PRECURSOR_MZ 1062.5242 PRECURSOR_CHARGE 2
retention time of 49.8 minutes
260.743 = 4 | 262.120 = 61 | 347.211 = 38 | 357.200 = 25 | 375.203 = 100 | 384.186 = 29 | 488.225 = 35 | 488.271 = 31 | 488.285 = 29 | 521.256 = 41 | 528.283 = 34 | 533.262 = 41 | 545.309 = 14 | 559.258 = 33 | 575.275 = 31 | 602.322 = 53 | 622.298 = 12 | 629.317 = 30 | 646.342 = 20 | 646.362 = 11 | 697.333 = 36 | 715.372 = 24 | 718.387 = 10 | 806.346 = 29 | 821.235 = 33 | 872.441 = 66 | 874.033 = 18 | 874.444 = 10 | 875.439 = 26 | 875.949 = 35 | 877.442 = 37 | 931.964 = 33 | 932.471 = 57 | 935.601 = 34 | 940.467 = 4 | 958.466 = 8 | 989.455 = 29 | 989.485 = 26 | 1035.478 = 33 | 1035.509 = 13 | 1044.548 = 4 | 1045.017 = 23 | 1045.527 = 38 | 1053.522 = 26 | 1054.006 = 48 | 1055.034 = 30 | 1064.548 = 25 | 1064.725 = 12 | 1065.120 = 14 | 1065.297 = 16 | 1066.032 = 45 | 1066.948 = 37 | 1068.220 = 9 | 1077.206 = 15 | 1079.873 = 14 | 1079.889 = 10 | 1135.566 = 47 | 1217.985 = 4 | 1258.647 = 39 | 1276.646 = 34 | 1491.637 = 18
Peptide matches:
1. NFIIGTSDAAVYHLTTDGTK (99%)
Mods: none | Elemental formula: C94H146N24O32 | Theoretical neutral mass: 2123.0535 Da | Precursor mass error: -9.2 ppm | Share of listed intensity explained: 44% | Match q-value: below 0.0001
Matched peaks: 262.120 = b2, 347.211 = a3, 375.203 = b3, 488.285 = b4, 521.256 = y5, 528.283 = b5-NH3, 545.309 = b5, 622.298 = y6, 629.317 = b6-NH3, 646.362 = b6, 715.372 = b7-H2O, 872.441 = y8, 875.439 = y17^2, 931.964 = y18^2, 932.471 = y18^2 13C, 989.485 = b19^2, 1035.509 = y9, 1053.522 = parent-H2O^2, 1054.006 = parent-NH3^2, 1258.647 = y12-H2O, 1276.646 = y12

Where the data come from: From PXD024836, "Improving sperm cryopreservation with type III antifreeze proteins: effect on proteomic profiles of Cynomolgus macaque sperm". The study asks how antifreeze protein III (AFP III) protects cynomolgus macaque sperm during cryopreservation. Sperm proteomes of three groups were compared: fresh sperm, sperm frozen-thawed without AFP III, and sperm frozen-thawed with 0.1 µg/ml AFP III. Sample details: organism: Macaca fascicularis; material: sperm. Enzyme: trypsin. For these measurements the instrument was timsTOF Pro.